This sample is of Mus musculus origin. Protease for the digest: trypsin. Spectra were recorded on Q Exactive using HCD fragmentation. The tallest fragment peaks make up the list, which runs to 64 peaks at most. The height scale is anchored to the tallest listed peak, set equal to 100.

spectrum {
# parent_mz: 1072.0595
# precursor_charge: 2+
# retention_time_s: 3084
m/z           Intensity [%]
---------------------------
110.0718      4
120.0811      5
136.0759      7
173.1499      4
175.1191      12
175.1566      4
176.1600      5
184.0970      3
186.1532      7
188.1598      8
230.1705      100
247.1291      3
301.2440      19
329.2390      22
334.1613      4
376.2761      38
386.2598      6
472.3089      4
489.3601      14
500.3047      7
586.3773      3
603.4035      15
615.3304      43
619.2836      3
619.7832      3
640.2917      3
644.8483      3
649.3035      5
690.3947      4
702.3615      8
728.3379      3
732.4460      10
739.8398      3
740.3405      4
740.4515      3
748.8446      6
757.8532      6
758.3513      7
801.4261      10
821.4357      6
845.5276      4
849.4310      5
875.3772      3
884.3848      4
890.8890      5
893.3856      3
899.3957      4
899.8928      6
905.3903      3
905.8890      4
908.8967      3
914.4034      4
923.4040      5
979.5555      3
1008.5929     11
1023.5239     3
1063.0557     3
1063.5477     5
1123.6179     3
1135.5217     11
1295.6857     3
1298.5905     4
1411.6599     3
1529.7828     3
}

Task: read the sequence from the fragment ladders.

Precursor record: m/z 1072.0595 | charge 2+ | neutral mass 2142.104 Da.

Reading the y ions from the C-terminus, with water plus a proton (19.018) as the start:
y1 376.2761: +357.2583 = K(+229.16)
y2 489.3601: +113.0840 = L/I
y3 603.4035: +114.0434 = N
y4 732.4460: +129.0425 = E
y5 845.5276: +113.0816 = L/I
y6 1008.5929: +163.0653 = Y
y7 1123.6179: +115.0250 = D
The last y ion falls 1019.49 short of MH+, which corresponds to a stretch that the mass alone does not identify

b series read N-terminus first; origin at a proton (1.007):
b1 329.2390: +328.2317 = V with the terminal +229.16
b2 386.2598: +57.0208 = G
b3 500.3047: +114.0449 = N
b4 615.3304: +115.0257 = D
b5 702.3615: +87.0311 = S
b6 849.4310: +147.0695 = F
b ion 1135.5217: +286.0907 = a stretch that the mass alone does not identify
b ion 1298.5905: +163.0688 = Y
b ion 1411.6599: +113.0694 = L/I

The complement of y 1123.6179 lies 171.07 from b 849.4310: a gap that could be G + N

Sequence with mass gaps: (tmt)-VGNDSF(171.07 Da)DYLENLK(tmt). I and L are not distinguished.

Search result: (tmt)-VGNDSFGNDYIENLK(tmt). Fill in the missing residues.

GN weighs 171.064, for the gap of 171.07.
Whole peptide: calculated 2142.100 Da, measured 2142.104.

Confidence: near certain, 99%
Identified fragments:
- 376.2761: y1
- 489.3601: y2
- 603.4035: y3
- 732.4460: y4
- 845.5276: y5
- 1008.5929: y6
- 1123.6179: y7
- 329.2390: b1
- 386.2598: b2
- 500.3047: b3
- 615.3304: b4
- 702.3615: b5
- 849.4310: b6
- 1135.5217: b9
- 1298.5905: b10
- 1411.6599: b11
- 586.3773: y3-NH3
- 301.2440: a1
- 472.3089: a3
- 821.4357: a6
- 1063.0557: precursor-H2O++
- 1063.5477: precursor-NH3++
- 120.0811: F immonium
- 136.0759: Y immonium
- 230.1705: intact tag